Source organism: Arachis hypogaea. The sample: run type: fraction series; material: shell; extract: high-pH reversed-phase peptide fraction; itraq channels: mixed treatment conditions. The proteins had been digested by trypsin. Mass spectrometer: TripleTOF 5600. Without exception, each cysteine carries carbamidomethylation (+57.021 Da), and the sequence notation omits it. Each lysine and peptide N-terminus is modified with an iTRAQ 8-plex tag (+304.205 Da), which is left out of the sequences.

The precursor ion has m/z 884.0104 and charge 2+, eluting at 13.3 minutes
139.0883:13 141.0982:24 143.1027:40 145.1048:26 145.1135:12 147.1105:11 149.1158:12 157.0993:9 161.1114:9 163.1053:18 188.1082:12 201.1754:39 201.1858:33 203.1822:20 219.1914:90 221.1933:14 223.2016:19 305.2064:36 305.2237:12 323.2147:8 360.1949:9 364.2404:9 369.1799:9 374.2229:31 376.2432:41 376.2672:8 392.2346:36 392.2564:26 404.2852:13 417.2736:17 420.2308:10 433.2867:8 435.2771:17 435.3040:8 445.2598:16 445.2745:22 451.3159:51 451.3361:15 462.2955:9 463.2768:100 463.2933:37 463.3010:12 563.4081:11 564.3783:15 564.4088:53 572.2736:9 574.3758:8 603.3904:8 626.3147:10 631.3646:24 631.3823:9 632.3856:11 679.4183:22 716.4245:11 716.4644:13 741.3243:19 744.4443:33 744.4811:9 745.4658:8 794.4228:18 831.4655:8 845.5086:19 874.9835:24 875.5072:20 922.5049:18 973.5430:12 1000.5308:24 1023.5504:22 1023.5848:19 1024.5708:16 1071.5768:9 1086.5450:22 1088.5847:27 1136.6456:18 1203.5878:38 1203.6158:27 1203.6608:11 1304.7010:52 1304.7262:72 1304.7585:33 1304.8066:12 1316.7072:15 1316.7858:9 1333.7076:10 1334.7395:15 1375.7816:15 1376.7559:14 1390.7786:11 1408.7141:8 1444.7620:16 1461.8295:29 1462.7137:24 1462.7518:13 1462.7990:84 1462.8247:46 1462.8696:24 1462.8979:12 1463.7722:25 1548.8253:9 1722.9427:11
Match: SAPALTQDDLK
P(correct): 0.99
Formula: C63[13C]14H131N19[15N]2O25 | Calculated monoisotopic mass: 1766.0035 Da | Precursor mass error: +1.5 ppm | Matched intensity: 31% | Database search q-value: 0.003 | Observed mass: 1766.006 Da
Fragment assignments:
y1	451.3159
y2	564.4088
y3	679.4183
y5	922.5049
y6	1023.5504
y7	1136.6456
y9	1304.7262
y10	1375.7816
b1	392.2346
b2	463.2768
b4	631.3646
b5	744.4443
b6	845.5086
b7	973.5430
b8	1088.5847
b9	1203.6158
b10	1316.7072
b2-H2O	445.2745
b8-NH3	1071.5768
a1	364.2404
a2	435.2771
p-H2O^2	874.9835
p-NH3^2	875.5072
PALTQD internal	626.3147